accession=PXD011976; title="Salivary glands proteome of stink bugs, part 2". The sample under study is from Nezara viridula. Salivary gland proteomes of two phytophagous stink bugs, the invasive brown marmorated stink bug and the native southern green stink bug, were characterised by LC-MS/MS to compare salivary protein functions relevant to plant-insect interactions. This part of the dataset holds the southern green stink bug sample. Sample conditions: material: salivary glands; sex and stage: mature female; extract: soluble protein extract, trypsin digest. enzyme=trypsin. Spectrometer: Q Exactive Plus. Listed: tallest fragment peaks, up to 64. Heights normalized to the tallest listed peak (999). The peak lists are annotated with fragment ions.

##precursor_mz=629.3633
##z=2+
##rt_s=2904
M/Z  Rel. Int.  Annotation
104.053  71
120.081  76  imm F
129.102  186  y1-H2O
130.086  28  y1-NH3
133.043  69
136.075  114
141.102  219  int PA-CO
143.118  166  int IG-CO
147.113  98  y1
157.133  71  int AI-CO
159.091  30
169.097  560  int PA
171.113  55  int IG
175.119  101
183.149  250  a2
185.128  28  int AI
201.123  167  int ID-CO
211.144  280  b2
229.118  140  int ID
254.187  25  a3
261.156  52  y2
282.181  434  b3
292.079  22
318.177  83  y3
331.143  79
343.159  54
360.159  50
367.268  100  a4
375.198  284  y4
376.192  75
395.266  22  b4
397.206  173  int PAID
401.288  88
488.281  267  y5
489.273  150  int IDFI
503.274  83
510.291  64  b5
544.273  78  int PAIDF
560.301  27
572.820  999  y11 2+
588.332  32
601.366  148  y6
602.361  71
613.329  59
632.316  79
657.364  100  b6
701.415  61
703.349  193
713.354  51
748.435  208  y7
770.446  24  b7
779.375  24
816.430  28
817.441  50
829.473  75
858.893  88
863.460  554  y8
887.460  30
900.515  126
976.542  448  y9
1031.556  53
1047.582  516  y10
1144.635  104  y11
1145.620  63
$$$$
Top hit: LPAIDFIIGGNK
Assignment confidence: 99%
Close rivals: -
Mods: none; Precursor error: -0.7 ppm; Share of listed intensity explained: 79%; Bond coverage: 11 of 11; Protein: Peptidase A1 domain-containing protein (NEZAVI_LOCUS11362, A0A9P0HHD4); Taxon: Nezara viridula